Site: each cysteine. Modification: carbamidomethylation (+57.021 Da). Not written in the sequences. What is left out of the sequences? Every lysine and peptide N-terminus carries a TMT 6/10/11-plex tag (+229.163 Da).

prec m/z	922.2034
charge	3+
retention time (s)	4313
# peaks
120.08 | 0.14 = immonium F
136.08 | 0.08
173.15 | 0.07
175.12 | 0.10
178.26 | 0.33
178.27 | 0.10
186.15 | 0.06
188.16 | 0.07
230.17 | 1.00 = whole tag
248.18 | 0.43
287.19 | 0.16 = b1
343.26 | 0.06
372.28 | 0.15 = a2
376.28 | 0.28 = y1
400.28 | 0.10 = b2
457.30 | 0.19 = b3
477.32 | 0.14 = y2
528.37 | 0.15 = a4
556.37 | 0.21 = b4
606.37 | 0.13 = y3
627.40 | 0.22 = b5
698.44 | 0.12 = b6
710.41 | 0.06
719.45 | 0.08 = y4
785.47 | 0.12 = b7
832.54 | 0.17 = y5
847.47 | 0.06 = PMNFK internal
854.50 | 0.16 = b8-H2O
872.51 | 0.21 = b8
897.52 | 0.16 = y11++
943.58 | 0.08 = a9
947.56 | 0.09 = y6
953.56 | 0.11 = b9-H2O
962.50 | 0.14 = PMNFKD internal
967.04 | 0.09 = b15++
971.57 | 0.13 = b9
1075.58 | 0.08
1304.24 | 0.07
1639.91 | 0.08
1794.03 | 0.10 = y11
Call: GIGVAASSVPMNFKDLIETK
How sure: secure
Other candidates: none
Mods: only the fixed ones; Formula: C116[13C]12H213N26[15N]3O35S; Calculated monoisotopic mass: 2763.5813 Da; Precursor error: +2.5 ppm; Share of listed intensity explained: 75%; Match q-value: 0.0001; Protein: Tuftelin-interacting protein 11 (Tfip11, G3HTC0); Species: Cricetulus griseus; Observed mass: 2763.588 Da; Residues whose order the peaks leave open: P10-K14

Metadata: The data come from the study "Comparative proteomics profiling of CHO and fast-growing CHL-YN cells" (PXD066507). This sample is of Cricetulus griseus origin. Sample details: tmt channels: CHO-K1-IgG cells, CHL-YN-IgG cells, lung tissue (triplicates); fraction: 24. Proteolysis was carried out with trypsin. The fragmentation method was HCD, and the measurements were made on Orbitrap Fusion Lumos.